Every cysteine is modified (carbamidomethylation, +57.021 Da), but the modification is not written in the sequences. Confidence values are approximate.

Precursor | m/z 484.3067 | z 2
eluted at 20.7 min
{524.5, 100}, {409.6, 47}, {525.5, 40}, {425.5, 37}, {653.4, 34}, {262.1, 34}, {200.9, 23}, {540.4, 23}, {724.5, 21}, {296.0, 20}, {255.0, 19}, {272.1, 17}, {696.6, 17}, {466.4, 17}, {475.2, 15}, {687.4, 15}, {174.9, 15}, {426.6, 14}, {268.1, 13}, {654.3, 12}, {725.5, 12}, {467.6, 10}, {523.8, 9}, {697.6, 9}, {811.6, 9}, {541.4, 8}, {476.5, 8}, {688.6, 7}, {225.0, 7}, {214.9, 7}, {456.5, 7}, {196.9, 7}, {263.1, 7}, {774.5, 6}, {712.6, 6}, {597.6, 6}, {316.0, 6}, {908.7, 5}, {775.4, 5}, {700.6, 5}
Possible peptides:
1) RVVEIVPR (prob. 90%)
Formula: C43H78N14O11; Theoretical neutral mass: 966.5974 Da; Error: +1.4 ppm; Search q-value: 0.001; Protein: Secreted esterase (SLIV_05470, A0ABM5QWC5); Organism: Streptomyces lividans; Measured neutral mass: 966.599 Da; Order taken from the database: V3-I5
Fragment annotation: 174.9 [y1], 272.1 [y2], 712.6 [y6], 811.6 [y7], 597.6 [b5], 696.6 [b6], 255.0 [y2-NH3], 475.2 [prec-H2O^2+], 697.6 [b6 iso1]

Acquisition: The sample originates from Streptomyces lividans TK24. The sample: strain: TK24; material: culture supernatant (secretome); medium: minimal medium; time: late-log exponential phase; method: in-solution digestion. The sample was digested using trypsin. Fragmentation used: CID. Fragment m/z values are accurate only to about 0.5.